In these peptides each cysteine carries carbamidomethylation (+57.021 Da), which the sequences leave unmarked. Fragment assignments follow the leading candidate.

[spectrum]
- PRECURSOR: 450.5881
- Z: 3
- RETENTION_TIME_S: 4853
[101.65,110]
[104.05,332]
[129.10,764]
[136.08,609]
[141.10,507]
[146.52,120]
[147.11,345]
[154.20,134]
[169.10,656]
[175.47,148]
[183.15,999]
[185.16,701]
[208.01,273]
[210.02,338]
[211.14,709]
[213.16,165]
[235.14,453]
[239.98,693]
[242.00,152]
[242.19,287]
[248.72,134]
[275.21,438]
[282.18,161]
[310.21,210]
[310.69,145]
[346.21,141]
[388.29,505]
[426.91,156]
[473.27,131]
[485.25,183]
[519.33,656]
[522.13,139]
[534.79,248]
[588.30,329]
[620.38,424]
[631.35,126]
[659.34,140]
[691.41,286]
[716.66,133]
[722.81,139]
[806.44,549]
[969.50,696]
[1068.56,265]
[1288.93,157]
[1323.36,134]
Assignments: 147.11 y1; 275.21 y2; 388.29 y3; 519.33 y4; 620.38 y5; 310.69 y5 2+; 691.41 y6; 346.21 y6 2+; 806.44 y7; 969.50 y8; 485.25 y8 2+; 1068.56 y9; 534.79 y9 2+; 426.91 y11 3+; 169.10 b2; 282.18 b3; 659.34 b6; 129.10 y1-H2O; 631.35 y11-NH3 2+; 141.10 a2; 183.15 internal PI-CO; 185.16 internal IV-CO; 211.14 internal PI; 213.16 internal IV; 242.19 internal LK; 310.21 internal PIV; 588.30 internal PIVYD; 104.05 imm M; 136.08 imm Y
Hits:
1. APIVYDATMLKK (prob. 0.99)
PTMs: none | Calculated mass: 1348.7425 Da | Precursor error: +0.0 ppm | Share of listed intensity explained: 78% | Measured neutral mass: 1348.742 Da

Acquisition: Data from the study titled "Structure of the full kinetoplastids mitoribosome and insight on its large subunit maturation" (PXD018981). The study covers Leishmania tarentolae and Trypanosoma cruzi cruzi. The proteins were cleaved with trypsin. The instrument in this experiment was Q Exactive.